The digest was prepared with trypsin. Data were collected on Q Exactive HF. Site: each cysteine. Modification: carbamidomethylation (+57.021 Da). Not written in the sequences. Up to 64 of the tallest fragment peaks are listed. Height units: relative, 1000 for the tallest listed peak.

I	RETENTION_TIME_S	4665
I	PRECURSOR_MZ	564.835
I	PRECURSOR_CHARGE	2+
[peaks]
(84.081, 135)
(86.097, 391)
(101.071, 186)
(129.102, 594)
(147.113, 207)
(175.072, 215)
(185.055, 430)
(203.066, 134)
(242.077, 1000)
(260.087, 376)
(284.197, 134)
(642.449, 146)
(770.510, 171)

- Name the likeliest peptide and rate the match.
  DSGVQVVIALK
Est. probability: 99%

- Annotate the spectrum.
  147.113 y1, 642.449 y6, 770.510 y7, 203.066 b2, 260.087 b3, 129.102 y1-H2O, 185.055 b2-H2O, 242.077 b3-H2O, 175.072 a2, 284.197 int. VIA, 84.081 Imm-K-NH3, 86.097 Imm-L/I, 101.071 Imm-Q

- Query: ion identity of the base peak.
  Peak at m/z 242.077, assigned b3-H2O: the first 3 residues (DSG), charge 1+ after loss of water.

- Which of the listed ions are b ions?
  b2 and b3.

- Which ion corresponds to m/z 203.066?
  m/z 203.066 = b2; the first 2 residues (DS), charge 1+.